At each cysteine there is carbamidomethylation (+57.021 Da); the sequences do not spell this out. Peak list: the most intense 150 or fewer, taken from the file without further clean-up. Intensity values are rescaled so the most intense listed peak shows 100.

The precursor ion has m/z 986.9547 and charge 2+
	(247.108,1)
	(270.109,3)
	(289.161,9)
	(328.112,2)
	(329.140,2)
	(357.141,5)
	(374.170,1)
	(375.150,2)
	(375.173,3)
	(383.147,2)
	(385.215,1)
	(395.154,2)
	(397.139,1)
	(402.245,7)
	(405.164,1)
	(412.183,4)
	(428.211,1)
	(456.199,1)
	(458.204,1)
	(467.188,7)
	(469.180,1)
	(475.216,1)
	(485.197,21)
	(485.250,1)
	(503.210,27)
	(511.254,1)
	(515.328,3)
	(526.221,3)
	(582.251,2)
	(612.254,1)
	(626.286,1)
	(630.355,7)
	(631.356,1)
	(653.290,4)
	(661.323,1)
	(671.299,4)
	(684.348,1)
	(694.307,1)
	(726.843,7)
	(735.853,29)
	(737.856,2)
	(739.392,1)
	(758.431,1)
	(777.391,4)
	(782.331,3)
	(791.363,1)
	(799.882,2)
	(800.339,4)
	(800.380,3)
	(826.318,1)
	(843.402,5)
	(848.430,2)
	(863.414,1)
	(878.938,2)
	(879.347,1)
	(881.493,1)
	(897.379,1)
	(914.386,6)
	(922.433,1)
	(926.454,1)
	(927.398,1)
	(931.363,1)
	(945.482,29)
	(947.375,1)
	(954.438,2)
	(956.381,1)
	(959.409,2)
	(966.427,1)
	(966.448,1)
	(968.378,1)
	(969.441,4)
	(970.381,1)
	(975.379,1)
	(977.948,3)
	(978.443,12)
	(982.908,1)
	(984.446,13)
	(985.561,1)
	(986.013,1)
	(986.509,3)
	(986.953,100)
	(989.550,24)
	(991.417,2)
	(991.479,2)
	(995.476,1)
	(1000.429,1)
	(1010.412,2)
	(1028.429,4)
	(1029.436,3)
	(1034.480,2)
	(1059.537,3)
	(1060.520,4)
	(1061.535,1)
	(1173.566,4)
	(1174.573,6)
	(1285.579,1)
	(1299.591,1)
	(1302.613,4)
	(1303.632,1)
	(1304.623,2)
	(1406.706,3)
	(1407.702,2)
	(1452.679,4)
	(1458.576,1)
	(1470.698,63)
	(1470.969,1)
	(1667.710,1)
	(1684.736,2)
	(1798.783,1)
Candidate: ESASQPAENNPAM(ox)DLINR (prob. 0.99)
Calculated mass: 1971.8956 Da
Precursor error: -0.4 ppm
Matched intensity: 78%
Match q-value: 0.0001
Precursor neutral mass: 1971.895 Da
Marked peaks: 986.953 parent^2; 1470.698 y(13); 945.482 y(8); 735.853 y(13)^2; 503.210 b(5); 485.197 b(5)-H2O; 978.443 parent-NH3^2; 289.161 y(2); 630.355 y(5); 402.245 y(3); 726.843 y(13)-H2O^2; 1174.573 y(10) 13C; 914.386 b(9); 843.402 y(15)^2; 357.141 b(4)-H2O; 1452.679 y(13)-H2O; 1173.566 y(10); 1028.429 b(10); 1302.613 y(11); 412.183 internal-PAEN; 777.391 y(6); 653.290 b(7)-H2O; 671.299 b(7); 800.339 b(8); 1029.436 b(10) 13C; 515.328 y(4); 270.109 b(3)-H2O; 782.331 b(8)-H2O; 1406.706 y(13)-CH4SO; 526.221 internal-PAENN; 977.948 parent-H2O^2; 800.380 y(14)^2 13C; 799.882 y(14)^2; 582.251 b(6)-H2O; 1010.412 b(10)-H2O; 1407.702 y(13)-CH4SO 13C; 848.430 y(7); 375.150 b(4); 1684.736 b(16); 1000.429 a(10); 631.356 y(5) 13C; 1667.710 b(16)-NH3; 791.363 y(14)-NH3^2; 385.215 y(3)-NH3; 1458.576 b(14); 1285.579 y(11)-NH3; 922.433 y(17)^2; 475.216 a(5); 1798.783 b(17)

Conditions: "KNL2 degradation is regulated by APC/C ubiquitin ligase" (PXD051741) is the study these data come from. The sample derives from Arabidopsis thaliana. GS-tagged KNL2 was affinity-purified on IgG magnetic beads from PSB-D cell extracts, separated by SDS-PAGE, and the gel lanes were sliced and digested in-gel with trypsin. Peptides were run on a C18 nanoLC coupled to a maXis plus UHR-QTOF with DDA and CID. Sample details: extract: IgG bead affinity purification, in-gel tryptic digest. Enzyme: trypsin. Tandem mass spectra were obtained on maXis.